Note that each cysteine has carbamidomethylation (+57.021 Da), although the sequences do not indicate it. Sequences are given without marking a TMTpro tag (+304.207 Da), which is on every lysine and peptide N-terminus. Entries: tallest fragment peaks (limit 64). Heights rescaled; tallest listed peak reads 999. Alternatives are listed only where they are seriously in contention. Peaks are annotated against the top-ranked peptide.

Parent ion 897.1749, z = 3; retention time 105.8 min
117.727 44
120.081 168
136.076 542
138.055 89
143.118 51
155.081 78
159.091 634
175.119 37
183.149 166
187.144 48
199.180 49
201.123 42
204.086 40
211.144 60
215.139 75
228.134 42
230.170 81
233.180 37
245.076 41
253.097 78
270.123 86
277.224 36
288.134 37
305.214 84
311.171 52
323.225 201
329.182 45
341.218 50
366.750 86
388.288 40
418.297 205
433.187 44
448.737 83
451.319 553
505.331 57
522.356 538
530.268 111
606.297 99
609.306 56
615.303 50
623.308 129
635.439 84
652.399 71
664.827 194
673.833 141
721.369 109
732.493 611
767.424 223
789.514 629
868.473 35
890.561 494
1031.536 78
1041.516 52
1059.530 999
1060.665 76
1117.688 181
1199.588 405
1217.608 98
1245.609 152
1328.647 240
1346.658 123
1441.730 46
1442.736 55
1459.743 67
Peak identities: immonium F 120.081; immonium Y 136.076; GP internal 155.081; immonium W 159.091; PI-CO internal 183.149; TL-CO internal 187.144; PI internal 211.144; TL internal 215.139; IGG internal 228.134; DE internal 245.076; WT-H2O internal 270.123; WT internal 288.134; tag ion 305.214; GGIT internal 329.182; LIGG internal 341.218; y4^2+ 366.750; b1 418.297; y1 451.319; b2 505.331; y2 522.356; y3 635.439; b3 652.399; y4 732.493; b4 767.424; y5 789.514; y6 890.561; a6 1031.536; b6-H2O 1041.516; b6 1059.530; y8 1060.665; y9 1117.688; a7 1217.608; b7 1245.609; b8-H2O 1328.647; b8 1346.658; b9-H2O 1441.730; b9-H2O 13C 1442.736; b9 1459.743
Match: ISFDEYWTLIGGITGPIAK [0.99]
Monoisotopic mass: 2688.5024 Da | Precursor mass error: +0.2 ppm | Share of listed intensity explained: 77% | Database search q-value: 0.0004 | Order not shown by the fragments: E5-Y6, G12-I13

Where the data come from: Organism(s): Homo sapiens. The digestion used trypsin. Instrument: Orbitrap Exploris 480; fragmentation: HCD.